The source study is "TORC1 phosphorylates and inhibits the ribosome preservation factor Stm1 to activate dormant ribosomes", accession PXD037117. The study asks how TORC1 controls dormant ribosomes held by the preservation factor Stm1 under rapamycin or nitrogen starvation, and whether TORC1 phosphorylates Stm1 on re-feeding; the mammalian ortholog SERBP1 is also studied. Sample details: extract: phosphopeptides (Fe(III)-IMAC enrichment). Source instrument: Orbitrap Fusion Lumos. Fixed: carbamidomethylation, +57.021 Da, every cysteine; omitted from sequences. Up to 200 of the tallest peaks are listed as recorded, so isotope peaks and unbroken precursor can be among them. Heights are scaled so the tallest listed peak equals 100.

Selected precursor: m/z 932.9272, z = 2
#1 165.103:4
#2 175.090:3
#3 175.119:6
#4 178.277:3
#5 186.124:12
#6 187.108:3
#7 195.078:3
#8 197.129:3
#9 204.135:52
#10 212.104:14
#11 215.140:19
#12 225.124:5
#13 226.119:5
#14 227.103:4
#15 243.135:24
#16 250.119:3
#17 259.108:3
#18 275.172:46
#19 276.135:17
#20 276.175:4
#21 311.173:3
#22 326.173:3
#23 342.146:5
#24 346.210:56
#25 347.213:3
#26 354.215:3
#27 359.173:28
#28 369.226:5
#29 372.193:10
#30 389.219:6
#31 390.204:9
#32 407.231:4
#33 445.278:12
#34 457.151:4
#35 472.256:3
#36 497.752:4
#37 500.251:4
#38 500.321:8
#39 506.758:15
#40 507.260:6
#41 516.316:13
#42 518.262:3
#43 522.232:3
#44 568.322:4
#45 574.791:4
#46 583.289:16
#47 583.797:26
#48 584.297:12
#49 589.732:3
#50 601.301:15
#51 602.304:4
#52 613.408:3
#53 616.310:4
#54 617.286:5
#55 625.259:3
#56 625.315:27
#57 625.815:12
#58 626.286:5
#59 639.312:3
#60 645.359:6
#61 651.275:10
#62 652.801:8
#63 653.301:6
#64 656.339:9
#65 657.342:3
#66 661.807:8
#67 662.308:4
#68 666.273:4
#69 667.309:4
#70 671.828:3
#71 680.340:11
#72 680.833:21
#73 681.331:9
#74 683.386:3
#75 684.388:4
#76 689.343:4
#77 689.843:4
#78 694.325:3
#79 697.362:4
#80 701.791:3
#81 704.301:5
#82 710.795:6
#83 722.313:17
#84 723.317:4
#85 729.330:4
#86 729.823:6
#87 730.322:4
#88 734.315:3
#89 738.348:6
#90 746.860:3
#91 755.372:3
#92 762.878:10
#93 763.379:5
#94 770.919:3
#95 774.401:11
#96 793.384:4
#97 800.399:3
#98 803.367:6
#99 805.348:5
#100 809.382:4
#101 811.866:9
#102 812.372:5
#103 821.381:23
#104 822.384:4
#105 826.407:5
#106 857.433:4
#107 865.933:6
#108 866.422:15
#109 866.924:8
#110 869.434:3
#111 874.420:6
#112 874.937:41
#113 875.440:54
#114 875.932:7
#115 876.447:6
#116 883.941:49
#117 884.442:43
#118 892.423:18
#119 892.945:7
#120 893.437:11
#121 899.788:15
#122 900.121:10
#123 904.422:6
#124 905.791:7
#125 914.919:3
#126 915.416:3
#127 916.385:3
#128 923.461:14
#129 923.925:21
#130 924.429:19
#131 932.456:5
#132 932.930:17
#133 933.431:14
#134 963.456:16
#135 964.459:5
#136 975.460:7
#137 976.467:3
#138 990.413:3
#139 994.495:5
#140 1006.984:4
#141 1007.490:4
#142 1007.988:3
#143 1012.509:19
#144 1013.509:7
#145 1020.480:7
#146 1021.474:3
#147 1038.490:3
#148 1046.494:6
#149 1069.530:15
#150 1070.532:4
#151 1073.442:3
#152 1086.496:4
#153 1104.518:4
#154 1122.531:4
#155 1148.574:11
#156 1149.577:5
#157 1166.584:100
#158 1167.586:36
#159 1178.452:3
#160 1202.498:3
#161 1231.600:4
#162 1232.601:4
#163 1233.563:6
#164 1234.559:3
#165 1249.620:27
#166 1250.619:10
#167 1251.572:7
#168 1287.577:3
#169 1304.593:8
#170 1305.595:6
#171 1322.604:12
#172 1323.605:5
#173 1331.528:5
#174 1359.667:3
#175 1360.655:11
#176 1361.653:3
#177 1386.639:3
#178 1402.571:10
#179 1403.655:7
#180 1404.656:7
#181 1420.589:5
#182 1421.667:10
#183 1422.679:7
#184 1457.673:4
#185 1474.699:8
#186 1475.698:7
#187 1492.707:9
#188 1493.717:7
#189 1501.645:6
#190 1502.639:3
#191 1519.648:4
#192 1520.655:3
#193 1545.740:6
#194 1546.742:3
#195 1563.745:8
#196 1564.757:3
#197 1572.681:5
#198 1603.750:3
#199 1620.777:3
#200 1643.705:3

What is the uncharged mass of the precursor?
It is 1863.840 Da, since (m/z − 1.00728) × 2 gives that value.

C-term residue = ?
Lysine (K).

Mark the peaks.
y(2)+ +GK: 204.135
y(3)+ +A: 275.172
y(4)+ +A: 346.210
y(5)+ +V: 445.278
y(6)+ +A: 516.316
y(7)+ +E: 645.359
y(8)+ +E: 774.401
y(10)+ +HT: 1012.509
y(10)++: 506.758
y(11)+ +G: 1069.530
y(12)+ +P: 1166.584
y(12)++: 583.797
y(15)++ +FQT[Phospho]: 811.866
b(2)+ +EL: 243.135
b(3)+ +F: 390.204
b(4)+ +Q: 518.262
b(8)+: 990.413
b(12)+: 1420.589
b(12)++: 710.795
b(13)+ +V: 1519.648
y(2)-H2O+: 186.124
y(2)-NH3+: 187.108
y(9)-H2O+: 857.433
y(10)-H2O+: 994.495
y(10)-H2O++: 497.752
y(12)-H2O+: 1148.574
y(12)-H2O++: 574.791
y(13)-H3PO4+: 1249.620
y(13)-H3PO4++: 625.315
y(14)-H3PO4++: 689.343
y(14)-H2O++: 729.330
y(14)-NH3++: 729.823
y(15)-H3PO4++: 762.878
b(2)-H2O+: 225.124
b(3)-H2O+: 372.193
b(4)-H2O+: 500.251
b(5)-H3PO4+: 601.301
b(7)-H3PO4+: 755.372
b(9)-H2O+: 1073.442
b(10)-H3PO4+: 1122.531
b(10)-H2O+: 1202.498
b(11)-H3PO4+: 1251.572
b(11)-H2O+: 1331.528
b(11)-H3PO4++: 626.286
b(11)-H2O++: 666.273
b(12)-H3PO4+: 1322.604
b(12)-H2O+: 1402.571
b(12)-H3PO4++: 661.807
b(12)-H2O++: 701.791
b(13)-H3PO4+: 1421.667
b(13)-H2O+: 1501.645
b(14)-H3PO4+: 1492.707
b(14)-H2O+: 1572.681
b(14)-H3PO4++: 746.860
b(15)-H3PO4+: 1563.745
b(15)-H2O+: 1643.705
b(16)-H3PO4+: 1620.777
a(2)+: 215.140
parent-H3PO4++: 883.941
parent-H2O++: 923.925
parent++: 932.930
int. FQ: 276.135
int. LFQ: 389.219
int. FQT[Phospho]: 457.151
int. PGHTE: 522.232
int. PGHTEE: 651.275
y(3)+ 13C: 276.175
y(4)+ 13C: 347.213
y(10)++ 13C: 507.260
y(12)++ 13C: 584.297
b(5)-H3PO4+ 13C: 602.304
y(13)-H3PO4++ 13C: 625.815
b(12)-H3PO4++ 13C: 662.308
y(14)-H3PO4++ 13C: 689.843
y(14)-NH3++ 13C: 730.322
y(15)-H3PO4++ 13C: 763.379
y(15)++ 13C: 812.372
parent-H3PO4++ 13C: 884.442
parent-H2O++ 13C: 924.429
parent++ 13C: 933.431
y(10)+ 13C: 1013.509
y(11)+ 13C: 1070.532
y(12)-H2O+ 13C: 1149.577
y(12)+ 13C: 1167.586
y(13)-H3PO4+ 13C: 1250.619
b(12)-H3PO4+ 13C: 1323.605
b(13)-H3PO4+ 13C: 1422.679
b(14)-H3PO4+ 13C: 1493.717
b(13)-H2O+ 13C: 1502.639
b(13)+ 13C: 1520.655
b(15)-H3PO4+ 13C: 1564.757

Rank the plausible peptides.
ELFQT[Phospho]PGHTEEAVAAGK
Conf.: 99%
Competing matches: n/a

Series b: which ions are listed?
b2, b3, b4, b8, b12 and b13.